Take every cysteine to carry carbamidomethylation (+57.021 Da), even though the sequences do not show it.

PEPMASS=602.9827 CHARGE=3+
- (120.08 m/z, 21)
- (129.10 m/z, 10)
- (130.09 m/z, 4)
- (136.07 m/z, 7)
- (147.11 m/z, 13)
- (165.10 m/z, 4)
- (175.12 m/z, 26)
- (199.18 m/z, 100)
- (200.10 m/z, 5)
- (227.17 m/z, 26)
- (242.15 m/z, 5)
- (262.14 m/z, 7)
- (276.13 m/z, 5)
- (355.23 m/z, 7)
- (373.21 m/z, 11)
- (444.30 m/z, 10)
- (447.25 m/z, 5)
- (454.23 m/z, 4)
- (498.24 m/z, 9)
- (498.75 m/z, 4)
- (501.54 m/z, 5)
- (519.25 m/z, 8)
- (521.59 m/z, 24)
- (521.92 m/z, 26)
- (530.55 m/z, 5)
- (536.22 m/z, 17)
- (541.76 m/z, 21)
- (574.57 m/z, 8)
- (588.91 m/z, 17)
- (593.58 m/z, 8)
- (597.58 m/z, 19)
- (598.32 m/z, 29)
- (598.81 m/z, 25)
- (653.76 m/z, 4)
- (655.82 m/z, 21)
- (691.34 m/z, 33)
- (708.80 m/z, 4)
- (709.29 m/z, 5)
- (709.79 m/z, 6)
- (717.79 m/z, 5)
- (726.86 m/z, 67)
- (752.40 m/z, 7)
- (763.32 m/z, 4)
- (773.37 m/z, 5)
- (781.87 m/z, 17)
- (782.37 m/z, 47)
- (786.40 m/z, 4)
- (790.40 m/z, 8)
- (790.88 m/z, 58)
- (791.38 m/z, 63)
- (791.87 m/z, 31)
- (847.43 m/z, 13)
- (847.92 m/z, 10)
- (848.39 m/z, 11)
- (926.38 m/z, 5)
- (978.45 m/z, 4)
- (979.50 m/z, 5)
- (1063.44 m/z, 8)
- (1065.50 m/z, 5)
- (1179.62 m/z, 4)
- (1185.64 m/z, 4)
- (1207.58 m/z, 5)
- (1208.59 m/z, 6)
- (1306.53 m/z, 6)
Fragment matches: 175.12 (y1+ +R), 444.30 (y3+ +LR), 541.76 (y9++), 655.82 (y11++ +DL), 691.34 (y12++ +A), 726.86 (y13++ +A), 790.88 (y14++ +Q), 847.43 (y15++ +L), 227.17 (b2+ +LL), 355.23 (b3+ +Q), 1065.50 (y9-NH3+), 781.87 (y14-H2O++), 782.37 (y14-NH3++), 199.18 (a2+), 200.10 (int QA), 242.15 (int LQ), 136.07 (imm. Y)
Ranking:
* LLQAADLSGYESDLRR	almost certain
Modified residues: none
Chemical formula: C77H127N23O27
Calculated monoisotopic mass: 1805.9272 Da
Bond coverage: 8 of 15
Protein: Ack-related non-receptor tyrosine kinase (ark-1, G5EBZ8)
Location: 17-32
Organism: Caenorhabditis elegans
Observed mass: 1805.926 Da
Residues the ladder does not order: D6-L7, S8-D13, L14-R15

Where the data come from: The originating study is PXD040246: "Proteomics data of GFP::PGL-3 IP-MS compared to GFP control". The sample was obtained from Caenorhabditis elegans. Sample details: material: embryos; treatment: heat stress (26 °C); extract: GFP-Trap immunoprecipitation. For digestion, trypsin was used. The measurements used Orbitrap Exploris 480 as the mass spectrometer and HCD for fragmentation.